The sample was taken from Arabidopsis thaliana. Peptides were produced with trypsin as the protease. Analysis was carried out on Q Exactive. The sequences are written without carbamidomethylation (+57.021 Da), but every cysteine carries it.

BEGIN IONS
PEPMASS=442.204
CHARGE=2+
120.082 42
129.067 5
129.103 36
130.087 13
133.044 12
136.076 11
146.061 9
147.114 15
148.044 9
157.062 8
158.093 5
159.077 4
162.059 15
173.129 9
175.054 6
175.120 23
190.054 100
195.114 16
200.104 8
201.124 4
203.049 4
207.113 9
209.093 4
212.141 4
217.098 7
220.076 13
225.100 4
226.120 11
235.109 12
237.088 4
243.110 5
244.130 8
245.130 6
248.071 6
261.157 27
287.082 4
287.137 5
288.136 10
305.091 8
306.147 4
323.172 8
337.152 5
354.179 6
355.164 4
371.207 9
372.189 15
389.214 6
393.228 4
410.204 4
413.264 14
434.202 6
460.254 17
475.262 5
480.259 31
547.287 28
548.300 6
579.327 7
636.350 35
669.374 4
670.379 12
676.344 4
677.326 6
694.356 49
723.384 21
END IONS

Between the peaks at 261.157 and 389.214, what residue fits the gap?
Taking the difference yields 128.057, in agreement with glutamine (Q), residue mass 128.059.

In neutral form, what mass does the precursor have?
With 1.00728 as the proton mass, (m/z − 1.00728) × 2 = 882.393 Da.

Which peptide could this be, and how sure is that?
[Acetyl]-M[Oxidation]FSAQNK
Match confidence: confident, 99%

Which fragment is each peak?
b(1) = 190.054, y(6) = 694.356, imm(F) = 120.082, y(1)-H2O = 129.103, y(5) = 547.287, y(2) = 261.157, y(4) = 460.254, a(1) = 162.059, y(3)-NH3 = 372.189, y(1) = 147.114, y(1)-NH3 = 130.087, FS internal = 235.109, FSA-H2O internal = 288.136, FS-CO internal = 207.113, y(3)-H2O = 371.207, y(2)-NH3 = 244.130, AQ internal = 200.104, FS-H2O internal = 217.098, y(6)-NH3 = 677.326, y(3) = 389.214, QN internal = 243.110, SAQ internal = 287.137, prec-CH4SO++ = 410.204, SA internal = 159.077, y(6)-H2O = 676.344, FSA internal = 306.147

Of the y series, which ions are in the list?
y1, y2, y3, y4, y5 and y6.

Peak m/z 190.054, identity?
m/z: 190.054 | Ion: b(1) | Description: the first residue (M), charge 1+

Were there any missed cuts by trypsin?
None.